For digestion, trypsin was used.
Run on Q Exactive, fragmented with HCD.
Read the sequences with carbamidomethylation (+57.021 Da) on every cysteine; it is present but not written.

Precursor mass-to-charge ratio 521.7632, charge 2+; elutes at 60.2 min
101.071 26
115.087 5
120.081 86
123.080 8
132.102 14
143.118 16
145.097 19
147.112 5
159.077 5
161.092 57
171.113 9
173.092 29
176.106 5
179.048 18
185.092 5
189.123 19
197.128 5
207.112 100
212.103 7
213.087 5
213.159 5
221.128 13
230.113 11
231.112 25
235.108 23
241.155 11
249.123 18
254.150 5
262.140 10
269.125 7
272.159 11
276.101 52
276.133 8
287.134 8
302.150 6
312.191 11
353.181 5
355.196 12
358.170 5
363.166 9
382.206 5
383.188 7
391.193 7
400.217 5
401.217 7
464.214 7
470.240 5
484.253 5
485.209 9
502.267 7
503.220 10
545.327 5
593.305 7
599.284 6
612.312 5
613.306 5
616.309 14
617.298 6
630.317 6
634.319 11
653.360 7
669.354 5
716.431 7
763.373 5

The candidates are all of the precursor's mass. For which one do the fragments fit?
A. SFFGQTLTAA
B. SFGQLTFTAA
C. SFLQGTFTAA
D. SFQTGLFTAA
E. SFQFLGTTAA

The answer is D, SFQTGLFTAA. The matched b and y ions number 3 for A, 4 for B, 4 for C, 6 for D and 4 for E.

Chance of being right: 0.99
Assignments: y2 161.09, y3 262.14, b2 235.11, b3 363.17, b4 464.21, b6 634.32, b5-H2O 503.22, b6-H2O 616.31, b6-NH3 617.30, b7-H2O 763.37, a2 207.11, internal TGL-H2O 254.15, internal QTG-H2O 269.13, internal TGL 272.16, internal QTG 287.13, internal QTGL 400.22, immonium Q 101.07, immonium F 120.08